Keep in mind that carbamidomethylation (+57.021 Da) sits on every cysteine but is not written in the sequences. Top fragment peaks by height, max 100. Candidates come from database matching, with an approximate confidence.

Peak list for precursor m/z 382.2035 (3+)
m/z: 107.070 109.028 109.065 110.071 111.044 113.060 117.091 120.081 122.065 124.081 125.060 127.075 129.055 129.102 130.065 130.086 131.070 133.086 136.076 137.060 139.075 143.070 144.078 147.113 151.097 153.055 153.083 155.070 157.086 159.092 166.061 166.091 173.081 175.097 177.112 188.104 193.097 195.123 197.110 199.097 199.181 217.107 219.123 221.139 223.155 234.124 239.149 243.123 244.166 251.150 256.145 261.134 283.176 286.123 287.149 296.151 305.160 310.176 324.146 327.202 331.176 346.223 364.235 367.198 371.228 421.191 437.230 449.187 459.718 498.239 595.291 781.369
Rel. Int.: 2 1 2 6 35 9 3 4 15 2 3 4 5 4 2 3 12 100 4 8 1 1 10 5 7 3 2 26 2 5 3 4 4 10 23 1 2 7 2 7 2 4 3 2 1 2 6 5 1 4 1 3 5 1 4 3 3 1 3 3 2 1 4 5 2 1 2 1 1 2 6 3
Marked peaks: y1 147.113 | y2 310.176 | y3 367.198 | y4 498.239 | y5 595.291 | y6 781.369 | y7++ 459.718 | b3 364.235 | y1-H2O 129.102 | y1-NH3 130.086 | b3-H2O 346.223 | a2 199.181 | imm H 110.071 | imm Y 136.076 | imm W 159.092
Best hit: LIHWPMGYK
Conf.: 90%
Modifications: none
Formula: C56H81N13O11S
Matched intensity: 12%
Bonds covered: 7 of 8
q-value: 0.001
Organism: Drosophila melanogaster
Measured neutral mass: 1143.589 Da
Residues the ladder does not order: none

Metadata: Biological source: Drosophila melanogaster. Ovaries lysed in SDS, acetone precipitated, urea denatured, reduced, alkylated, trypsin digested; biotinylated peptides enriched on streptavidin beads and eluted with acetonitrile/TFA; label-free LC-MS/MS on Orbitrap Eclipse. The digest was prepared with trypsin. The peptide ions were fragmented by HCD; the mass spectrometer was Orbitrap Eclipse.